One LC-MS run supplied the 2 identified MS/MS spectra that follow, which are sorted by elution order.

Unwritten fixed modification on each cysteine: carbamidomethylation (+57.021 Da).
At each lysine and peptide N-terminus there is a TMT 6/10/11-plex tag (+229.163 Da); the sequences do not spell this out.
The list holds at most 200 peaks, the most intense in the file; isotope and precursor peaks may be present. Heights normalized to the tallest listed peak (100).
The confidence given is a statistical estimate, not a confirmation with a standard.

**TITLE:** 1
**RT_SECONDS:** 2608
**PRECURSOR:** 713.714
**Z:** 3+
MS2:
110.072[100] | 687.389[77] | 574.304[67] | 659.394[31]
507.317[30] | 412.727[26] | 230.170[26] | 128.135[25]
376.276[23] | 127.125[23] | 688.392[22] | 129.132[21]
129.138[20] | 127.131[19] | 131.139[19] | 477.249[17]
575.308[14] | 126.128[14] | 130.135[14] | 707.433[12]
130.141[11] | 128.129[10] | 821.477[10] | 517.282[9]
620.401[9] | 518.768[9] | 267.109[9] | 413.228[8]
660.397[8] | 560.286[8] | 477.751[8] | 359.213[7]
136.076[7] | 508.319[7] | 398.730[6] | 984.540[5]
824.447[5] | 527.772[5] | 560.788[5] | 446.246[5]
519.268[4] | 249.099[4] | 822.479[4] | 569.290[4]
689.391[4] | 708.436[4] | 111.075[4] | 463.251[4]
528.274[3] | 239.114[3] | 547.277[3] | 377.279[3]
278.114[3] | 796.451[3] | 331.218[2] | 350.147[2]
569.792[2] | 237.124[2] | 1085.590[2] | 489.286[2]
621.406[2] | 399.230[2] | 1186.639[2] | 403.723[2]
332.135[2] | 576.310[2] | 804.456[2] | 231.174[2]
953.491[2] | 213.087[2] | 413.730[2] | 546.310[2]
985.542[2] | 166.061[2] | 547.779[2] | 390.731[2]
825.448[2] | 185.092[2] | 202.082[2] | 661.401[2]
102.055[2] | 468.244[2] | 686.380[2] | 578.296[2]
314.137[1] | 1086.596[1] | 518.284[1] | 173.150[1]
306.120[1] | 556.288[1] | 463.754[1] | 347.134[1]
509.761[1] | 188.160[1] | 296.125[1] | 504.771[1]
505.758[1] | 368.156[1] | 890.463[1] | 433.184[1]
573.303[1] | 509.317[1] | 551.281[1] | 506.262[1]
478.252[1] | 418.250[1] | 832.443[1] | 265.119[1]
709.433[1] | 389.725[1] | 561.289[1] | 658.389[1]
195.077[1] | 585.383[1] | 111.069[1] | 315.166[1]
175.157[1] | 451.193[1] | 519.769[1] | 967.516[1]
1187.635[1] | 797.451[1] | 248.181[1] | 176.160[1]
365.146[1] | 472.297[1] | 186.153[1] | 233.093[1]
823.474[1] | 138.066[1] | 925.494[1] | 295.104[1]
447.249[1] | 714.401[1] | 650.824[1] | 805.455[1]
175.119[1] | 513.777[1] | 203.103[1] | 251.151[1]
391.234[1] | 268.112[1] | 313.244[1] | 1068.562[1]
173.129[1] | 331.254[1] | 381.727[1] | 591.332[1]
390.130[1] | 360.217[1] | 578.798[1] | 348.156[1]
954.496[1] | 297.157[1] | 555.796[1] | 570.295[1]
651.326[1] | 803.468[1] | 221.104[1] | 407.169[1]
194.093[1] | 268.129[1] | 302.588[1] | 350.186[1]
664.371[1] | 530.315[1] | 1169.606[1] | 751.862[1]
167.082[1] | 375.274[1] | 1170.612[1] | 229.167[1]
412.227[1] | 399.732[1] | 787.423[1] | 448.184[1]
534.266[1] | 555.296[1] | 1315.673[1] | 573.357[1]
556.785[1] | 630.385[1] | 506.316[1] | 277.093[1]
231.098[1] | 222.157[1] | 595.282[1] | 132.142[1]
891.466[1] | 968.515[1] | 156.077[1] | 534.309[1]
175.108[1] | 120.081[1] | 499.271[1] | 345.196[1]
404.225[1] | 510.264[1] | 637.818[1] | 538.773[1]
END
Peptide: ESAGIHETTYNSIMK
Confidence: 99%
Explained intensity: 90%; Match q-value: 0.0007; Specificity: one end was not made by the enzyme
Explained peaks: 110.072 is imm(H), 687.389 is b5, 574.304 is b4, 659.394 is a5, 507.317 is y2, 412.727 is b6^2+, 230.170 is cleaved tag, 128.135 is reporter ion, 376.276 is y1, 127.125 is reporter ion, 688.392 is b5 13C, 129.132 is reporter ion, 129.138 is reporter ion, 127.131 is reporter ion, 131.139 is reporter ion, 477.249 is b7^2+, 575.308 is b4 13C, 126.128 is reporter ion, 130.135 is reporter ion, 707.433 is y4, 130.141 is reporter ion, 128.129 is reporter ion, 821.477 is y5, 517.282 is b3, 620.401 is y3, 518.768 is b8-H2O^2+, 267.109 is int. HE, 413.228 is b6^2+ 13C, 660.397 is a5 13C, 477.751 is b7^2+ 13C, 359.213 is b1, 136.076 is imm(Y), 508.319 is y2 13C, 984.540 is y6, 824.447 is b6, 527.772 is b8^2+, 446.246 is b2, 519.268 is b8-H2O^2+ 13C, 249.099 is int. HE-H2O, 822.479 is y5 13C, 569.290 is b9-H2O^2+, 689.391 is b5 13C2, 708.436 is y4 13C, 111.075 is imm(H) 13C, 528.274 is b8^2+ 13C, 239.114 is int. HE-CO, 377.279 is y1 13C, 278.114 is int. YN, 796.451 is a6, 331.218 is a1, 350.147 is int. HET-H2O, 569.792 is b9-H2O^2+ 13C, 237.124 is int. TY-CO, 1085.590 is y7, 489.286 is a3, 621.406 is y3 13C, 1186.639 is y8, 403.723 is b6-H2O^2+, 576.310 is b4 13C2, 804.456 is y5-NH3, 231.174 is cleaved tag 13C, 953.491 is b7, 213.087 is int. ET-H2O, 413.730 is b6^2+ 13C2, 546.310 is a4, 985.542 is y6 13C, 825.448 is b6 13C, 185.092 is int. TT-H2O, 202.082 is int. NS, 661.401 is a5 13C2, 102.055 is imm(E), 468.244 is b7-H2O^2+, 578.296 is b9^2+, 1086.596 is y7 13C, 518.284 is b3 13C, 556.288 is b4-H2O, 347.134 is int. YNS-H2O, 368.156 is int. HET, 478.252 is b7^2+ 13C2, 418.250 is a2, 265.119 is int. TY, 315.166 is int. NSI, 519.769 is b8-H2O^2+ 13C2, 967.516 is y6-NH3, 1187.635 is y8 13C, 797.451 is a6 13C, 365.146 is int. YNS, 925.494 is a7, 447.249 is b2 13C, 650.824 is b10-H2O^2+, 805.455 is y5-NH3 13C, 203.103 is int. TT, 251.151 is int. IH, 268.112 is int. HE 13C, 1068.562 is y7-NH3, 360.217 is b1 13C, 578.798 is b9^2+ 13C, 954.496 is b7 13C, 297.157 is int. NSI-H2O, 570.295 is b9-H2O^2+ 13C2, 651.326 is b10-H2O^2+ 13C, 803.468 is y5-H2O, 1169.606 is y8-NH3, 1170.612 is y8-NH3 13C, 1315.673 is y9, 231.098 is int. ET, 132.142 is reporter ion 13C, 968.515 is y6-NH3 13C, 175.108 is int. TT-CO, 499.271 is b3-H2O, 404.225 is b6-H2O^2+ 13C

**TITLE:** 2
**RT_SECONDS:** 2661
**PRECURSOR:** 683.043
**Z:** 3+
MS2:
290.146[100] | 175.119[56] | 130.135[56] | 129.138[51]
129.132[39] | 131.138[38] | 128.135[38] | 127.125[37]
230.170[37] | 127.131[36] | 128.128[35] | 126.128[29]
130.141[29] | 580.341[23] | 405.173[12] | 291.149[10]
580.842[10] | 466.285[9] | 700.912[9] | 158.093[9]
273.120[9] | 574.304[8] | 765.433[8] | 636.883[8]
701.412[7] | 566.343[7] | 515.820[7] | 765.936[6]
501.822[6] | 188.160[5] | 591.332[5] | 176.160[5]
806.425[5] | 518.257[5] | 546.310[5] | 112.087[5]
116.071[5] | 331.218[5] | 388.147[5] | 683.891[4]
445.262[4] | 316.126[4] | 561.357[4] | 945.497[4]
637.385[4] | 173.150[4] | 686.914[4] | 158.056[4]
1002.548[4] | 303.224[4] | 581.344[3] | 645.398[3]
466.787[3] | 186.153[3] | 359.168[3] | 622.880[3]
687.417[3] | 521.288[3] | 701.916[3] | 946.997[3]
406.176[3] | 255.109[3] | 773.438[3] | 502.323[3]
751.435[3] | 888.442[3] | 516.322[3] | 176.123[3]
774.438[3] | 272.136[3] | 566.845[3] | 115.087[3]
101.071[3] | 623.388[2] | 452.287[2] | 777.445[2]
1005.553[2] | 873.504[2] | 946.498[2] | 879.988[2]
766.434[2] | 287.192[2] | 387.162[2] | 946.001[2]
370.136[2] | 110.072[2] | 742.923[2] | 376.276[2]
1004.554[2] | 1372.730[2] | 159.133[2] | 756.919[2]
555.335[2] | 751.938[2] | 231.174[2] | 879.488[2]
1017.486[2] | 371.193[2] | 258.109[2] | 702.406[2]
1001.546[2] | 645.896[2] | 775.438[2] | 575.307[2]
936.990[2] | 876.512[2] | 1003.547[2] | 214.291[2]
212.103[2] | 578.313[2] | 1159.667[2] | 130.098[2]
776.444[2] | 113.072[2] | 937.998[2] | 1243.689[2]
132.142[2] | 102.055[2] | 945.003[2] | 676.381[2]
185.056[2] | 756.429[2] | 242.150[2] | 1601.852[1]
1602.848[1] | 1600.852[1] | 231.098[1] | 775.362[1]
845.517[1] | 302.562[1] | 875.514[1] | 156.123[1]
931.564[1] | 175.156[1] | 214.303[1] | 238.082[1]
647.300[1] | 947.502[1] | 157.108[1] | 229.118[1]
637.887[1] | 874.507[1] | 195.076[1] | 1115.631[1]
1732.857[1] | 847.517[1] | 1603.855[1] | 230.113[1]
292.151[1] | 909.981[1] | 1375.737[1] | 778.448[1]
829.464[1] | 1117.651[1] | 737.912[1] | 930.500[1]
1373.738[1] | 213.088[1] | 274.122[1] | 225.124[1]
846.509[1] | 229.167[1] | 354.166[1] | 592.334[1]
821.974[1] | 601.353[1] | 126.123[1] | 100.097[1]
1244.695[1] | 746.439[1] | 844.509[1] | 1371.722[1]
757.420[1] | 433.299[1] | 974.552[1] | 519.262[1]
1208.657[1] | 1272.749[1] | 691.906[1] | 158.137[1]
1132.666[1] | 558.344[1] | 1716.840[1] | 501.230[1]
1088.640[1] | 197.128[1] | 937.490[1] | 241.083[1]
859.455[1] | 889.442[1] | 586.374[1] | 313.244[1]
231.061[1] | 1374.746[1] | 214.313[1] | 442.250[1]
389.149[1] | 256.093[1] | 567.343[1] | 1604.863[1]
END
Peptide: TNEKVELQELN(deam)DR
Confidence: 99%
Explained intensity: 79%; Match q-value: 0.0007
Explained peaks: 290.146 is y2, 175.119 is y1, 130.135 is reporter ion, 129.138 is reporter ion, 129.132 is reporter ion, 131.138 is reporter ion, 128.135 is reporter ion, 127.125 is reporter ion, 230.170 is cleaved tag, 127.131 is reporter ion, 128.128 is reporter ion, 126.128 is reporter ion, 130.141 is reporter ion, 580.341 is b6^2+, 405.173 is y3, 291.149 is y2 13C, 580.842 is b6^2+ 13C, 466.285 is b4^2+, 700.912 is b8^2+, 158.093 is y1-NH3, 273.120 is y2-NH3, 574.304 is b3, 765.433 is b9^2+, 636.883 is b7^2+, 701.412 is b8^2+ 13C, 515.820 is b5^2+, 765.936 is b9^2+ 13C, 518.257 is y4, 546.310 is a3, 112.087 is imm(R-NH3), 331.218 is b1, 388.147 is y3-NH3, 445.262 is b2, 637.385 is b7^2+ 13C, 303.224 is a1, 581.344 is b6^2+ 13C2, 466.787 is b4^2+ 13C, 701.916 is b8^2+ 13C2, 406.176 is y3 13C, 888.442 is y7, 516.322 is b5^2+ 13C, 176.123 is y1 13C, 272.136 is y2-H2O, 101.071 is imm(Q), 879.988 is b11^2+ 13C, 766.434 is b9^2+ 13C2, 387.162 is y3-H2O, 756.919 is b9-NH3^2+, 231.174 is cleaved tag 13C, 879.488 is b11^2+, 1017.486 is y8, 371.193 is int. ELQ, 258.109 is int. QE, 575.307 is b3 13C, 1159.667 is b6, 132.142 is reporter ion 13C, 102.055 is imm(E), 756.429 is b9-H2O^2+, 242.150 is int. LQ, 775.362 is y6, 931.564 is b4, 647.300 is y5, 157.108 is y1-H2O, 229.118 is int. VE, 637.887 is b7^2+ 13C2, 230.113 is int. QE-CO, 292.151 is y2 13C2, 274.122 is y2-NH3 13C, 821.974 is b10^2+, 601.353 is int. NEK, 126.123 is reporter ion, 757.420 is b9-NH3^2+ 13C, 519.262 is y4 13C, 1272.749 is b7, 691.906 is b8-H2O^2+, 501.230 is y4-NH3, 889.442 is y7 13C, 586.374 is int. EKV, 231.061 is int. N(deam)D, 389.149 is y3-NH3 13C

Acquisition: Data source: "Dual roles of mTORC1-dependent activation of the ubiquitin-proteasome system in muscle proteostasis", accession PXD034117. Biological source: Mus musculus. Gastrocnemius or tibialis anterior lysed in SDC, trypsin digested, TMT 10-plex labeled, high-pH fractionated into 12 fractions; nanoLC (EASY-nLC 1000, C18, 90 min gradient) on Q Exactive HF, HCD. Sample conditions: material: skeletal muscle. The protein sample was treated with trypsin for digestion. The data come from Q Exactive HF.